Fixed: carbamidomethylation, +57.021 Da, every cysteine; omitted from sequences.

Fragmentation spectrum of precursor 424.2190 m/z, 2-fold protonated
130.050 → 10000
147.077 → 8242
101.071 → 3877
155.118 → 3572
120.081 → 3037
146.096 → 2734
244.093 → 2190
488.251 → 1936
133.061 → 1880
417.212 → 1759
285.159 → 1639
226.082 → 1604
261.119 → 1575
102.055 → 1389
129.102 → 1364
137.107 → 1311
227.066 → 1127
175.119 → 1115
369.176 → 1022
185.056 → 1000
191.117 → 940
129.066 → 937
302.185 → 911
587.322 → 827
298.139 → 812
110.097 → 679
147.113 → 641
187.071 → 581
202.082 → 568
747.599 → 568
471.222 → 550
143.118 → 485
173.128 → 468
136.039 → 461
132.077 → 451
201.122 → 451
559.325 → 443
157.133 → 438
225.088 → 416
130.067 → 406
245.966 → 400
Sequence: (+26)-FKDAVNQ (prob. 85%); alternatively another sequence or form (prob. 15%)
Error: -0.1 ppm
Bond coverage: 5 of 6
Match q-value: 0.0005
Source protein: DNA-binding protein HU family (hupB2, Q0K5I0)
Precursor neutral mass: 846.423 Da
Fragment matches: y1-NH3 = 130.050; y1 = 147.077; imm Q = 101.071; imm F = 120.081; a1 = 146.096; y2-NH3 = 244.093; b4 = 488.251; b3 = 417.212; b2-NH3 = 285.159; y2 = 261.119; y1-H2O = 129.066; b2 = 302.185; b5 = 587.322; int(DA) = 187.071; b4-NH3 = 471.222; a5 = 559.325

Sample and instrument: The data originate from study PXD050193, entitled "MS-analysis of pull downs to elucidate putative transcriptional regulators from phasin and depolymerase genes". The biological material was derived from Cupriavidus necator H16. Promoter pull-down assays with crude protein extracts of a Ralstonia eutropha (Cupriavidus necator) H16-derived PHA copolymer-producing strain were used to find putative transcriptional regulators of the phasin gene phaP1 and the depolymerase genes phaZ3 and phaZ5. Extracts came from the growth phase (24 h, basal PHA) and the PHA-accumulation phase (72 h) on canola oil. Sample details: strain: Re2058/pCB113 (derived from H16); material: promoter pull-down eluate from crude protein extract; medium: mineral salts medium with canola oil and urea; treatment: promoter DNA pull-down. The peptides come from proteins digested with trypsin. The spectra were recorded on Q Exactive HF. Charge deconvolution was applied to those fragments whose charge was readable.